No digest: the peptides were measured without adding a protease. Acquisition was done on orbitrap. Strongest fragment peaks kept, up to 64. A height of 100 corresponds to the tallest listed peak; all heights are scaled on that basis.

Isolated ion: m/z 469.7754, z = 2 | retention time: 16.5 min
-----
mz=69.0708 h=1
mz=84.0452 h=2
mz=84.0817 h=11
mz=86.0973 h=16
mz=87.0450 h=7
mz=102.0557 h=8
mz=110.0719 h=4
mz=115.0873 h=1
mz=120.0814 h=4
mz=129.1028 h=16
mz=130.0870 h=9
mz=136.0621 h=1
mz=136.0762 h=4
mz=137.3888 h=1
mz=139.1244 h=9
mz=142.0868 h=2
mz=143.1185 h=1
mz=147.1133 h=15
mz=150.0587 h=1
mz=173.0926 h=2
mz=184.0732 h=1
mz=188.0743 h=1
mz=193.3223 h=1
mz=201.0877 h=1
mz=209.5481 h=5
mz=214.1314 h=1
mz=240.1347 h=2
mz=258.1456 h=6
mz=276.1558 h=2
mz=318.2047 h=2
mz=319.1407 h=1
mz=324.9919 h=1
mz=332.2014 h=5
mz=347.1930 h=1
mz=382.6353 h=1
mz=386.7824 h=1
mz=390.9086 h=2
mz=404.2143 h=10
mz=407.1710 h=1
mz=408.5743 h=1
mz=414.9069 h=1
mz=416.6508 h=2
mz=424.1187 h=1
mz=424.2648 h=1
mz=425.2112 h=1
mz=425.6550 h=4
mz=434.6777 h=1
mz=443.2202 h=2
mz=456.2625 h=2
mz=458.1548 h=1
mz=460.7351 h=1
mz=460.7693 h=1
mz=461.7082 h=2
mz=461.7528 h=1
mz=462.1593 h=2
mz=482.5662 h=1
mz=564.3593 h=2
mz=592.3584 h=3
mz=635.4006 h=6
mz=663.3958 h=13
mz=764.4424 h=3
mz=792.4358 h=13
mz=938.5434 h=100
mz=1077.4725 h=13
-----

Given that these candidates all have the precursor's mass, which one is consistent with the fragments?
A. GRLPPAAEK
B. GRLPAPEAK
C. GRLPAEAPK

A
Counting the matched b and y ions gives 10 for A, 7 for B and 5 for C.

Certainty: confident
Assignments: {"Imm-E-H2O": 84.0452, "Imm-K-NH3": 84.0817, "Imm-L/I": 86.0973, "Imm-E": 102.0557, "y1-H2O": 129.1028, "y1-NH3": 130.0870, "y1": 147.1133, "b2": 214.1314, "int. PAA": 240.1347, "y5++": 258.1456, "y2": 276.1558, "b7++": 332.2014, "y3": 347.1930, "b4": 424.2648, "p-H2O++": 460.7693, "a6": 564.3593, "b6": 592.3584, "a7": 635.4006, "b7": 663.3958, "a8": 764.4424, "b8": 792.4358, "p": 938.5434}